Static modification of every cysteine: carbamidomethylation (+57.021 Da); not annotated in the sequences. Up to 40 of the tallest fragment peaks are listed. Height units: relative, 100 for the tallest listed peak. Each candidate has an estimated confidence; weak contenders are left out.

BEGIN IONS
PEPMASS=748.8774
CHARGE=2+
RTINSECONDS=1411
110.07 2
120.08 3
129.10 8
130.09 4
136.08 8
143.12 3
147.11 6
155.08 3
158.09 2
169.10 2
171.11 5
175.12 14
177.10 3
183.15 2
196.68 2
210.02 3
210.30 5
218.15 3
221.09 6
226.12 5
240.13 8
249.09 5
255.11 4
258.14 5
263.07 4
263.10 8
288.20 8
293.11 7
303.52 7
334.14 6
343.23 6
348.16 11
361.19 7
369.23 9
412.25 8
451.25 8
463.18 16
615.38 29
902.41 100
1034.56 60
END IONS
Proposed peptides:
  [+27.9949]-GYVDPNAHLVNAAK - 90%
Error: -1.1 ppm; Explained intensity: 41%; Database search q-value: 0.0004; Protein: RRM domain-containing protein (CHLRE_12g549100v5, A0A2K3D6A2); Order taken from the database: G1-Y2, P5-N6, A7-H8, L9-A12
What each peak is: {"immonium H": 110.07, "y1-H2O": 129.10, "y1-NH3": 130.09, "immonium Y": 136.08, "y1": 147.11, "y2": 218.15, "a2": 221.09, "b2": 249.09, "b3": 348.16, "y8²⁺": 412.25, "b4": 463.18, "y6": 615.38, "y10": 1034.56}

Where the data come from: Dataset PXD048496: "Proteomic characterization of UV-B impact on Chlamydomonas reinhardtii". Sampled organism(s): Chlamydomonas reinhardtii. Recorded for this sample: material: cells, membrane-enriched pellet; treatment: control (UV-B blocked); time: 16 h; medium: High Salt Medium. Protein digestion was performed with trypsin. Analysis was carried out on Q Exactive HF.